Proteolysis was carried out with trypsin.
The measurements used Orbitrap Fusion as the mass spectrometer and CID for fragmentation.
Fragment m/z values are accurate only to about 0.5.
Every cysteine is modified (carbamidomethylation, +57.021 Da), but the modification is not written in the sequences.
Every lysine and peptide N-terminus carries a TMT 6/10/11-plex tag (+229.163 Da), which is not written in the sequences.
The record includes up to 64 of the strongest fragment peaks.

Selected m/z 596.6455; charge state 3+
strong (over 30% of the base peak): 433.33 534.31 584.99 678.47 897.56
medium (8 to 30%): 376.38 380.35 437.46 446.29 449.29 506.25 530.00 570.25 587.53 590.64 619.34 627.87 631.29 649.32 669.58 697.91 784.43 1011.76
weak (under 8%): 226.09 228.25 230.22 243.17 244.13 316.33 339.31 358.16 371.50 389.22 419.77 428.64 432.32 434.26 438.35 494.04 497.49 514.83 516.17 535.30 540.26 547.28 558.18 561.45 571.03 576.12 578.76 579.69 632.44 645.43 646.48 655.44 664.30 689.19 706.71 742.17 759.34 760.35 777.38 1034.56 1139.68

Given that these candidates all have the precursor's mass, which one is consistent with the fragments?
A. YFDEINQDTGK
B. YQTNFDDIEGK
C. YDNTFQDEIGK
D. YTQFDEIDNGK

Option A: YFDEINQDTGK. Series b and y, matched ions: 14 for A, 3 for B, 3 for C and 5 for D.

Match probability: 99%
Labelled peaks: 376.38: y1; 380.35: y5-H2O^2; 389.22: y5^2; 433.33: y2; 434.26: y2 M+1; 437.46: y6-H2O^2; 446.29: y6^2; 449.29: b5^2; 506.25: b6^2; 534.31: y3; 535.30: y3 M+1; 540.26: b2; 570.25: b7^2; 590.64: prec-H2O^3; 627.87: b8^2; 631.29: y4-H2O; 649.32: y4; 655.44: b3; 669.58: b9-H2O^2; 678.47: b9^2; 697.91: b10-H2O^2; 777.38: y5; 784.43: b4; 897.56: b5; 1011.76: b6; 1139.68: b7